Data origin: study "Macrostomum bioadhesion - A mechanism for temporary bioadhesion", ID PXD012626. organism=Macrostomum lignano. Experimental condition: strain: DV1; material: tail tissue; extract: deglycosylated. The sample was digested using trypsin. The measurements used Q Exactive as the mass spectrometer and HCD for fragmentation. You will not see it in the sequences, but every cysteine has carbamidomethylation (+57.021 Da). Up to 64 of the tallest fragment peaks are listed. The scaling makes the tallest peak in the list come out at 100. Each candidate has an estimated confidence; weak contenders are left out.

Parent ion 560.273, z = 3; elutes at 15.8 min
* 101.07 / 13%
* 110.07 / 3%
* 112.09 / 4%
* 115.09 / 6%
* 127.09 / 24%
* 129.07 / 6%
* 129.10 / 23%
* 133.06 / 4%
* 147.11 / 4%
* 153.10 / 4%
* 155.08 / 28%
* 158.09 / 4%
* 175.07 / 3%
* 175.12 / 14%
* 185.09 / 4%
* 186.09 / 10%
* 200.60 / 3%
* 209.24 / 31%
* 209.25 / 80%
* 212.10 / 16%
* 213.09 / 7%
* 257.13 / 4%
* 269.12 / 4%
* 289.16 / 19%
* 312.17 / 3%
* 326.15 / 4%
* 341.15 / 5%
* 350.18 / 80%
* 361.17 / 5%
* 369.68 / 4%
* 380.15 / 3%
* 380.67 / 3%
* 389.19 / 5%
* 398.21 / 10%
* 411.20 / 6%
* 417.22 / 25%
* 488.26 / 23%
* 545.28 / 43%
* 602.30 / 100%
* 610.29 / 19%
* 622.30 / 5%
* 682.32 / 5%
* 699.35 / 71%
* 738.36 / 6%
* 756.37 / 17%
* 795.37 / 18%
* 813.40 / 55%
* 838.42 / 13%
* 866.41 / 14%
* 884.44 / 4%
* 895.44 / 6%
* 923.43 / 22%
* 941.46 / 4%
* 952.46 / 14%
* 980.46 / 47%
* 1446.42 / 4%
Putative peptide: GPSRPDQGAGGPGGAQGGR [99%]
Chemical formula: C66H107N27O25; Calculated mass: 1677.7931 Da; Explained intensity: 81%; Bond coverage: 14 of 18; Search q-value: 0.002; Observed mass: 1677.797 Da; Peptide ends: one end was not made by the enzyme; Stretches of unproven order: G1-P2, S3-R4, P5-D6
Ion assignments: y1 at 175.12, y3 at 289.16, y4 at 417.22, y5 at 488.26, y6 at 545.28, y7 at 602.30, y8 at 699.35, y8^2 at 350.18, y9 at 756.37, y10 at 813.40, y11 at 884.44, y12 at 941.46, b2 at 155.08, b4 at 398.21, b6 at 610.29, b7 at 738.36, b7^2 at 369.68, b8 at 795.37, b9 at 866.41, b10 at 923.43, b11 at 980.46, y1-17 at 158.09, y4-17^2 at 200.60, y8-17 at 682.32, b7-17^2 at 361.17, b8-18^2 at 389.19, a2 at 127.09, a9 at 838.42, a10 at 895.44, a11 at 952.46, internal GA at 129.07, internal PS at 185.09, internal QG at 186.09, internal GGP at 212.10, internal PD at 213.09, internal QGA at 257.13, internal GGPG at 269.12, internal PDQ at 341.15, internal PGGAQ at 411.20, immonium Q at 101.07, immonium R-17 at 112.09